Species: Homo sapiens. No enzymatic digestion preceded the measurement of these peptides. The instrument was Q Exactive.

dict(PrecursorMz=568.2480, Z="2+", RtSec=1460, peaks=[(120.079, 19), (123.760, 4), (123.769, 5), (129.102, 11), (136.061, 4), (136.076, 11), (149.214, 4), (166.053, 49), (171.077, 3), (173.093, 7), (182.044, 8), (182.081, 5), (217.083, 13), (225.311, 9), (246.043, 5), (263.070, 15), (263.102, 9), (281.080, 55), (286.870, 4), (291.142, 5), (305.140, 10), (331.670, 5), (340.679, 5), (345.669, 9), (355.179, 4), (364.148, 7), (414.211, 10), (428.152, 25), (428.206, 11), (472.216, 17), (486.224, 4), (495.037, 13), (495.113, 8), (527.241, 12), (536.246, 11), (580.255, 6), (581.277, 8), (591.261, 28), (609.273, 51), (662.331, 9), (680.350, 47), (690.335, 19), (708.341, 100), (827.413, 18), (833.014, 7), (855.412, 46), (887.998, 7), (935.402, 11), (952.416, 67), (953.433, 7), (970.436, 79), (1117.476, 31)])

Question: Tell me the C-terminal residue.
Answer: M, that is, methionine.

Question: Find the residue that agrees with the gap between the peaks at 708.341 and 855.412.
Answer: The residue matching the gap of 147.071 is phenylalanine (F), residue mass 147.068.

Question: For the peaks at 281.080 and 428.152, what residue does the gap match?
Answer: It works out to 147.072, which fits phenylalanine (F) (residue mass 147.068).

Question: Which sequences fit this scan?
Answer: {"EADRHVFDM[Oxidation]": "firm, 99%"}

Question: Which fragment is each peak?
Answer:
Imm-F: 120.079
y1+: 166.053
a2+: 173.093
y2-CH4SO+: 217.083
y2-H2O+: 263.070
FD internal: 263.102
y2+: 281.080
b5++: 305.140
b6-H2O++: 345.669
y3-CH4SO+: 364.148
y3+: 428.152
b7++: 428.206
b4+: 472.216
precursor-CH4SO++: 536.246
a5+: 581.277
b5-H2O+: 591.261
b5+: 609.273
a6+: 680.350
b6-H2O+: 690.335
b6+: 708.341
a7+: 827.413
b7+: 855.412
y7+: 935.402
b8+: 970.436